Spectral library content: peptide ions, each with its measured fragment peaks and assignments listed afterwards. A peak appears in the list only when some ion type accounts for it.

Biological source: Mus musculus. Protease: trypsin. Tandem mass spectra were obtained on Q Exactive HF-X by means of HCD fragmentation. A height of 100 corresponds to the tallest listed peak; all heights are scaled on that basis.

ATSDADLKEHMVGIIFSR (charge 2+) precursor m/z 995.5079
```
173.092 | 8 b2
175.119 | 14 y1
262.151 | 11 y2
375.150 | 11 b4
389.131 | 17 SDAD internal
409.219 | 24 y3
446.191 | 7 b5
522.304 | 29 y4
543.200 | 13 b6-H2O
561.215 | 29 b6
635.386 | 7 y5
656.289 | 11 b7-H2O
658.859 | 17 y11++
674.294 | 16 b7
692.409 | 57 y6
715.402 | 44 y12++
772.916 | 13 y13++
791.478 | 42 y7
808.436 | 45 y14++
865.942 | 8 y15++
909.465 | 25 y16++
913.428 | 16 b9-H2O
922.519 | 52 y8
931.433 | 28 b9
959.983 | 8 y17++
986.502 | 44 parent-H2O++
1059.577 | 87 y9
1068.499 | 17 b10
1188.619 | 100 y10
1199.538 | 13 b11
1298.602 | 18 b12
1316.715 | 47 y11
1429.801 | 19 y12
1468.713 | 12 b14
1544.830 | 12 y13
1581.800 | 7 b15
```
Est. probability: 99%

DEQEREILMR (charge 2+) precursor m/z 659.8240
```
101.071 | 23 Imm-Q
102.055 | 11 Imm-E
175.119 | 66 y1
217.082 | 13 a2
289.133 | 14 y2-NH3
306.160 | 13 y2
409.237 | 23 y6++
419.244 | 12 y3
532.329 | 13 y4
537.791 | 36 y8++
602.310 | 100 y9++
651.313 | 28 parent-NH3++
900.405 | 11 b7
1013.490 | 15 b8
1144.536 | 13 b9
```
Est. probability: 99%